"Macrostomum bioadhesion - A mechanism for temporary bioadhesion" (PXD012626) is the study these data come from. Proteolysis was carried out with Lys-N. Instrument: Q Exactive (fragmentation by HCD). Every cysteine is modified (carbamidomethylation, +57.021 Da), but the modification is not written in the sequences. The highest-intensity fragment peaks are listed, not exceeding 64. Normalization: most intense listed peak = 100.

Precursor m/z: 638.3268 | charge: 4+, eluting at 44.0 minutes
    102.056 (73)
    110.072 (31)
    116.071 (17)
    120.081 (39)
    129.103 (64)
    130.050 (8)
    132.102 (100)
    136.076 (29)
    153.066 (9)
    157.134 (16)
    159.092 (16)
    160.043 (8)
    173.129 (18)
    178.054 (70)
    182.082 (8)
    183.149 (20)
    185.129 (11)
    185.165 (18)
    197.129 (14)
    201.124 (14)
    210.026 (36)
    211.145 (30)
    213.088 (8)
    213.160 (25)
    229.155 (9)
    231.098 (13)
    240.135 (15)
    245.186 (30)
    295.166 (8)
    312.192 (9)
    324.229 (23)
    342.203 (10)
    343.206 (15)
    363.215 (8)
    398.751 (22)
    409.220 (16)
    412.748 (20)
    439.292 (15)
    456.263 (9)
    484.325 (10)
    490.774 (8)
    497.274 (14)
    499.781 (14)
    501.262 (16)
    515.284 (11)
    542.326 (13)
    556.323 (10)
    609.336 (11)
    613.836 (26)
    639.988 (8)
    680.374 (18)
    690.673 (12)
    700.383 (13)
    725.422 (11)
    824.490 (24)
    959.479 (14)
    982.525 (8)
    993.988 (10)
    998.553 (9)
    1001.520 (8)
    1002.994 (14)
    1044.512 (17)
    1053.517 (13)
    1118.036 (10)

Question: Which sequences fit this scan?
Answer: KEKEPLVSSIDFGKDEDSTEALI (99%)

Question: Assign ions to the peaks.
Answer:
y1+: 132.102
y2+: 245.186
b4+: 515.284
b6+: 725.422
b6++: 363.215
b7+: 824.490
b7++: 412.748
b8++: 456.263
b9+: 998.553
b9++: 499.781
b10++: 556.323
b11++: 613.836
b17++: 959.479
b17+++: 639.988
b18++: 1002.994
b19++: 1053.517
b20++: 1118.036
b2-H2O+: 240.135
b4-H2O+: 497.274
b9-H2O++: 490.774
b18-H2O++: 993.988
b19-H2O++: 1044.512
imm. E: 102.056
imm. F: 120.081

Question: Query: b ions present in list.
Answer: b4, b6, b7, b8, b9, b10, b11, b17, b18, b19 and b20.